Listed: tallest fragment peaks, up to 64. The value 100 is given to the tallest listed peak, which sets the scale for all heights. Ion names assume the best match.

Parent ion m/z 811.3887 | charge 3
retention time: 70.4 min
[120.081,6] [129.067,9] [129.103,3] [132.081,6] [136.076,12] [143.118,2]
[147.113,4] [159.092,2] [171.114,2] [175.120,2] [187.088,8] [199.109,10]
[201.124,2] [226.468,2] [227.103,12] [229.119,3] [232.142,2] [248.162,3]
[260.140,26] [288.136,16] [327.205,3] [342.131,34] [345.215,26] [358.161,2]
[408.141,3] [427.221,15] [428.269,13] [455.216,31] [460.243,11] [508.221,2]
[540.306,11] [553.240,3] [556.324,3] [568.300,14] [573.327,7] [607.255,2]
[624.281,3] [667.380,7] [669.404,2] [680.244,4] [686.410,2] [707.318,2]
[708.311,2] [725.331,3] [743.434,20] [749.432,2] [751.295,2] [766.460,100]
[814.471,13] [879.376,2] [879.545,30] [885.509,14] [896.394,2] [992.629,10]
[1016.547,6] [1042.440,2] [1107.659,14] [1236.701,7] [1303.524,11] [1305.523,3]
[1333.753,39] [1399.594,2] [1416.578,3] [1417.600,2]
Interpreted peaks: 147.113 (y(1) +K); 248.162 (y(2) +T); 345.215 (y(3) +P); 460.243 (y(4) +D); 573.327 (y(5) +I); 686.410 (y(6) +I); 743.434 (y(7) +G); 814.471 (y(8) +A); 885.509 (y(9) +A); 1016.547 (y(10) +M); 553.240 (b(5)); 624.281 (b(6) +A); 725.331 (b(7) +T); 896.394 (b(9) +GN); 1303.524 (b(12) +YED); 129.103 (y(1)-18); 327.205 (y(3)-18); 187.088 (b(2)-18); 607.255 (b(6)-17); 707.318 (b(7)-18); 1042.440 (b(10)-17); 1399.594 (b(13)-17); 358.161 (internal-EDL); 408.141 (internal-YED); 427.221 (internal-IDPT); 120.081 (immonium F); 136.076 (immonium Y)
First choice: FGYNAATGNYEDLMAAGIIDPTK
Assignment confidence: 99%
Modified residues: none; Elemental formula: C108H162N26O36S; Precursor mass error: +3.2 ppm; Intensity explained: 30%; Backbone bonds with an ion: 15 of 22; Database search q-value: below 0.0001
Apparently also in the isolation window: TWPEDIIPLQPVGR (2+, m/z 810.94): 175.120 (y(1)); 232.142 (y(2)); 288.136 (b(2)); 556.324 (y(5)); 669.404 (y(6)); 766.460 (y(7)); 879.545 (y(8)); 992.629 (y(9)); 1107.659 (y(10)); 1236.701 (y(11)); 1333.753 (y(12))

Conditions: Peptides were produced with trypsin as the protease. Peptides were fragmented with HCD.